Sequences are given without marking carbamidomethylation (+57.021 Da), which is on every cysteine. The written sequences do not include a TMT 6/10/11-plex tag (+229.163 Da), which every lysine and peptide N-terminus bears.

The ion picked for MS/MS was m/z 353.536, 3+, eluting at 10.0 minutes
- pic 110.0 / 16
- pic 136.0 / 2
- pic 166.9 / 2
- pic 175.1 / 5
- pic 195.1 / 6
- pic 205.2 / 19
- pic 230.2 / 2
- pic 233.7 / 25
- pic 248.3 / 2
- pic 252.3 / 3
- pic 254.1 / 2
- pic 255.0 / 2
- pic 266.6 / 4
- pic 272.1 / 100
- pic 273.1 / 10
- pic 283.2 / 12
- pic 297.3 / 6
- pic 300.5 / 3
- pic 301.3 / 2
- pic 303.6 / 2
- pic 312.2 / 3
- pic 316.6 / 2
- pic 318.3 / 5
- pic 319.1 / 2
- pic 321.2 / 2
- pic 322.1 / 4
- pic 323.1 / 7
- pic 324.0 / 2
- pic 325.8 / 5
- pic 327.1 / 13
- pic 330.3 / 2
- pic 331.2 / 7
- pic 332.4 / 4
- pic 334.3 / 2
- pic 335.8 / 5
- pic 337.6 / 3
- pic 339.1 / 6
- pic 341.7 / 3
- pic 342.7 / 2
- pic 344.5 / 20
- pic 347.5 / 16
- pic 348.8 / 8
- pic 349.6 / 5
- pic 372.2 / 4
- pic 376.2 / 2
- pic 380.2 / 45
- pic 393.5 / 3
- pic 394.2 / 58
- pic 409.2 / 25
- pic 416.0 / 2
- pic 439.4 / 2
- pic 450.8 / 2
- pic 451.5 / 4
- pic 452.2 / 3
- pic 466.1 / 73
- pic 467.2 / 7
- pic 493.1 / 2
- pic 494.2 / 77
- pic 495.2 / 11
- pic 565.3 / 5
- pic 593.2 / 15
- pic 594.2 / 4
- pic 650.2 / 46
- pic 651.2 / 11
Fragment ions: 175.1 y1 +R, 272.1 y2 +P, 409.2 y3 +H, 205.2 y3²⁺, 233.7 y4²⁺ +G, 283.2 y5²⁺ +V, 331.2 b1 +T, 494.2 b2 +Y, 593.2 b3 +V, 650.2 b4 +G, 394.2 b5²⁺ +H, 466.1 y4 or a2, 347.5 precursor-H2O³⁺, 110.0 immonium H, 136.0 immonium Y, 495.2 b2 13C, 594.2 b3 13C, 651.2 b4 13C
Candidate peptides:
- TYVGHPR (99%)
Modified residues: only the fixed ones; Monoisotopic mass: 1057.5872 Da; Explained intensity: 69%; Bond coverage: 6 of 6; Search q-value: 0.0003; Protein match: FAT atypical cadherin 1 (Fat1, A0A1L1SQU7); Species: Mus musculus; Measured neutral mass: 1057.586 Da

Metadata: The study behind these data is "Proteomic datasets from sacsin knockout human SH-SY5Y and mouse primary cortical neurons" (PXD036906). Sample origin: Mus musculus. Proteins were cut into peptides with trypsin. Fragmentation | CID. Fragment masses are of low resolution, good to about 0.5 m/z.